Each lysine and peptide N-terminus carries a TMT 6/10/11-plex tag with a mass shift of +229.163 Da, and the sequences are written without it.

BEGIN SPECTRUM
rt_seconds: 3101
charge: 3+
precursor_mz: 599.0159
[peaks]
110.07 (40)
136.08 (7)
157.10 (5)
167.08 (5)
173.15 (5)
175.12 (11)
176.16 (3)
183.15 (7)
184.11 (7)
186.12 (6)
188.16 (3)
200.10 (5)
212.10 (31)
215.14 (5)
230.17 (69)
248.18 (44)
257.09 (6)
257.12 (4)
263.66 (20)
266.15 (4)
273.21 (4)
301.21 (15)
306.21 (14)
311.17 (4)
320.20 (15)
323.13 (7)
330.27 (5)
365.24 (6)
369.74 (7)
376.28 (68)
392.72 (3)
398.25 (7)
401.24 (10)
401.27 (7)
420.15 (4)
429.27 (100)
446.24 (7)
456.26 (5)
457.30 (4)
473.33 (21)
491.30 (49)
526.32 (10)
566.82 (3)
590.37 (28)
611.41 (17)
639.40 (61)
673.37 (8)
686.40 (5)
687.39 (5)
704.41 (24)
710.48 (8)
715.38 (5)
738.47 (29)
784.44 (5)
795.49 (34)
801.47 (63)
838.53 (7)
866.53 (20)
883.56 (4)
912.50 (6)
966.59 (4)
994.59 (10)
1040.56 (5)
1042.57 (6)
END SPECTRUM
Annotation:
  376.28 y1
  491.30 y2
  590.37 y3
  704.41 y4
  801.47 y5
  401.24 y5^2
  301.21 b1
  429.27 b2
  526.32 b3
  639.40 b4
  738.47 b5
  795.49 b6
  866.53 b7
  994.59 b8
  686.40 y4-18
  687.39 y4-17
  784.44 y5-17
  392.72 y5-17^2
  912.50 y6-17
  456.26 y6-18^2
  1040.56 y8-17
  273.21 a1
  401.27 a2
  611.41 a4
  710.48 a5
  838.53 a7
  966.59 a8
  157.10 VG internal
  184.11 PN-28 internal
  200.10 AQ internal
  212.10 PN internal
  257.12 GAQ internal
  311.17 PNV internal
  230.17 whole tag
Possible sequences:
1) AQPLVGAQPNVDK | 99%
Chemical formula: C74[13C]8H137N19[15N]2O23
Matched intensity: 72%
Cleavages seen: 12 of 12
From protein: 2-oxoglutarate dehydrogenase complex component E1 (OGDH, F6WSE2)
Position in protein: 110-122
Species: Equus caballus
Measured neutral mass: 1794.026 Da

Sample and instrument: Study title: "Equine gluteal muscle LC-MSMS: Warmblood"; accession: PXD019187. The biological source of the sample is Equus caballus. Snap-frozen gluteal muscle in RIPA buffer; FASP trypsin digest; C18 desalting; TMT10 labelling, pooled; OFFGEL fractionation into 12 fractions; EASY-nLC 1200 C18 nano-LC; Q Exactive HF-X, top 20 HCD. Sample conditions: strain: Warmblood; material: gluteus medius muscle; mixed groups: myofibrillar myopathy and control horses in one TMT10 set; extract: RIPA buffer protein extract, tryptic peptides. The proteins underwent trypsin digestion.